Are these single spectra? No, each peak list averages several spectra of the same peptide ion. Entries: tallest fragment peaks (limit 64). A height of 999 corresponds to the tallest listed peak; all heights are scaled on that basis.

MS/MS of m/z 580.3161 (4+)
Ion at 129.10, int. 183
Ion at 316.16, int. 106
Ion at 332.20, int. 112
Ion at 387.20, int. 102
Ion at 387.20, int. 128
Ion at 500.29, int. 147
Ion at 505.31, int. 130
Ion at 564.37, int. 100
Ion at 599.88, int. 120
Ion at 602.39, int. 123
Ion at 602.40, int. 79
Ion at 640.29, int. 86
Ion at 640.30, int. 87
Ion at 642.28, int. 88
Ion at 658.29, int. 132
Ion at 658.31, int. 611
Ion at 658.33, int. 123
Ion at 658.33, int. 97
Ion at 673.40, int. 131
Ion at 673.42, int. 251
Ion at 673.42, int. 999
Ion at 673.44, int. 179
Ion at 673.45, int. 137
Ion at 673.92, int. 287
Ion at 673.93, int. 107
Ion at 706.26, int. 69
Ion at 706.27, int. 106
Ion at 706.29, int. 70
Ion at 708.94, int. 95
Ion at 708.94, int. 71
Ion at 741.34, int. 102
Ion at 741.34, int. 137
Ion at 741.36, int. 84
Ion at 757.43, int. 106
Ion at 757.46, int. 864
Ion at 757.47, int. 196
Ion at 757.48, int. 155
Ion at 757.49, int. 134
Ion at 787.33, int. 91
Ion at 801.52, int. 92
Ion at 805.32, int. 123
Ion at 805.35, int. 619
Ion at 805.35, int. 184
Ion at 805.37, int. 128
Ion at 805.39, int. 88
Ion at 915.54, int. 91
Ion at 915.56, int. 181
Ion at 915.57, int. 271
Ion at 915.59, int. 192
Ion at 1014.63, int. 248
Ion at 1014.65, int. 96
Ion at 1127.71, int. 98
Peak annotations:
  602.39 y6
  673.42 y7
  801.52 y8
  915.56 y9
  1014.63 y10
  1127.71 y11
  564.37 y11++
  599.88 y12++
  673.42 y13++
  708.94 y14++
  757.46 y15++
  505.31 y15+++
  658.31 b6
  805.35 b7
  129.10 y1-H2O
  640.29 b6-H2O
  741.34 b7-CH4SO
  787.33 b7-H2O
  316.16 internal PAF
  332.20 internal FAL
  387.20 internal PAFA
  500.29 internal PAFAL
Proposed sequence: VKDEEGM(+15.99)PAFALVNKATGLAIK
Certainty: near certain
PTMs: oxidation on M7 | Calculated mass: 2317.2352 Da | Intensity explained: 59% | Backbone bonds with an ion: 11 of 21 | Order taken from the database: V1-G6, T17-K22

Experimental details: The biological source of the sample is Zea mays. The spectra were recorded with CID fragmentation.